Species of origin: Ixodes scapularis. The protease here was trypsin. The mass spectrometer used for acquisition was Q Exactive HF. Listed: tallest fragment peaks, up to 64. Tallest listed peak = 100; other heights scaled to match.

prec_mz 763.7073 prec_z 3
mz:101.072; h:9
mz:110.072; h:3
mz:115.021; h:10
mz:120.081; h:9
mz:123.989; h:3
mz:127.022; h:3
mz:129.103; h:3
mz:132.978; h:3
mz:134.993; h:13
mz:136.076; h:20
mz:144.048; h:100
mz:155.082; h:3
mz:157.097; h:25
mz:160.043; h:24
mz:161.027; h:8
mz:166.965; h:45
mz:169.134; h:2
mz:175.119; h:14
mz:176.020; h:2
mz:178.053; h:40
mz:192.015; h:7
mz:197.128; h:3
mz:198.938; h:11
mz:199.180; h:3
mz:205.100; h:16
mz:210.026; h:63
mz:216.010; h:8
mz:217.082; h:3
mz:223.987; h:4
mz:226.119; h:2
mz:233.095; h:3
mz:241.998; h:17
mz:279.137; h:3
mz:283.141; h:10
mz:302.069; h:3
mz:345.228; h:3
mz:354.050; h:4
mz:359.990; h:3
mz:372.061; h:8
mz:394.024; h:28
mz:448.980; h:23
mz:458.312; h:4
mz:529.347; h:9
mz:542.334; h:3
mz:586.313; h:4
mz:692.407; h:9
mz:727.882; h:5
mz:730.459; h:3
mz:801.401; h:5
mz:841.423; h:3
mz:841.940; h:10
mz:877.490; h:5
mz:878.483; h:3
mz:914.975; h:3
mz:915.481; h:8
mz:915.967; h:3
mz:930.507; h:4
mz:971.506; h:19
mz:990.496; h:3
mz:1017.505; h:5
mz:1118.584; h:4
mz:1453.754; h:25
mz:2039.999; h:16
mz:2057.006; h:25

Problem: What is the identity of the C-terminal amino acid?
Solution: It is arginine (R).

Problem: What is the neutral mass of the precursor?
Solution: From (m/z − 1.00728) × 3 we get 2288.100 Da.

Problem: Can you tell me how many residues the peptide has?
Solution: Peptide length = 19 residues.

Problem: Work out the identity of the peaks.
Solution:
mz,ion
2057.006,y17
1453.754,y12
136.076,immonium Y
205.100,a2
2039.999,y17-NH3
175.119,y1
529.347,y5
101.072,immonium Q
120.081,immonium F
692.407,y6
877.490,y8
458.312,y4
345.228,y3
233.095,b2
841.423,y14++
914.975,y15++

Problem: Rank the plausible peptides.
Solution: TMNNFLDREQYGQYALAVR
Chance of being right: 0.99

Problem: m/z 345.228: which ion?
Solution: The peak at m/z 345.228 comes from y3, that is, the last 3 residues (AVR), charge 1+.

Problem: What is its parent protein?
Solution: Desmoglein-1 (DSG1, Q02413, Homo sapiens), residues 220 to 238.

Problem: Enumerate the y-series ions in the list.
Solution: y1, y3, y4, y5, y6, y8, y12, y14, y15 and y17.

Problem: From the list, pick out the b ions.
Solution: b2.